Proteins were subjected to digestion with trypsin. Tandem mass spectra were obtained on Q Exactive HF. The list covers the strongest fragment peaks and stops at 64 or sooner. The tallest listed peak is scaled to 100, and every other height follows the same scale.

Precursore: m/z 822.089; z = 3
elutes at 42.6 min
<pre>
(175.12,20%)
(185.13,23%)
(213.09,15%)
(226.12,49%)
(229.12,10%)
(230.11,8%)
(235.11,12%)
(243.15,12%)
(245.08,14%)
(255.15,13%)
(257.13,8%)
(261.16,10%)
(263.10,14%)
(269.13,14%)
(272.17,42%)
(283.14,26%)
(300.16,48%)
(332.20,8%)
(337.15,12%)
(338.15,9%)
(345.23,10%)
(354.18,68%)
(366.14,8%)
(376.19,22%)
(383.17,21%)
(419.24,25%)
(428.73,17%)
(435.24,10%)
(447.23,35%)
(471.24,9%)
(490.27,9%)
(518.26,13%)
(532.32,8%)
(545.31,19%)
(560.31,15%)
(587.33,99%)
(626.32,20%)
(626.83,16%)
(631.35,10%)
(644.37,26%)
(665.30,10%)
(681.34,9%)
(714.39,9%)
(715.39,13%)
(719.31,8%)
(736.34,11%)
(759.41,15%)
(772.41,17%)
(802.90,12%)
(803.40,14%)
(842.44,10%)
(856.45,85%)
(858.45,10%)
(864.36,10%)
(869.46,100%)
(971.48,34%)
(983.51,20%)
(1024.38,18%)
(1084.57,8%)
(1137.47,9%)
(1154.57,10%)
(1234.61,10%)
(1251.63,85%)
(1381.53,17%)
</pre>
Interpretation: ALDFLATQPQQPGNNPGQPAFPR
Conf.: 0.99
PTMs: none; Molecular formula: C110H166N32O33; Monoisotopic mass: 2463.2295 Da; Share of listed intensity explained: 67%; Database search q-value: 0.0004; Source protein: Endocuticle structural glycoprotein Abd-8 (Abd-8, A0A222NT99); Neutral mass: 2463.245 Da
Fragment matches: 869.46: y8, 587.33: y5, 1251.63: y12, 354.18: internal QPQ, 226.12: internal QP, 300.16: b3, 272.17: y2, 447.23: b4, 283.14: internal QPG, 185.13: b2, 376.19: internal LDF, 383.17: internal PGNN, 626.32: y12^2, 983.51: y9, 175.12: y1, 772.41: y7, 560.31: b5, 803.40: y15^2 13C, 263.10: internal DF, 269.13: internal PGN, 255.15: y2-17, 715.39: y6, 802.90: y15^2, 235.11: internal DF-28, 631.35: b6, 229.12: internal LD, 1154.57: y11, 435.24: y8^2, 1234.61: y12-17, 261.16: internal FL, 842.44: b8-18, 490.27: y4, 714.39: b7-18, 332.20: internal FLA, 230.11: internal TQ, 532.32: a5, 257.13: internal QQ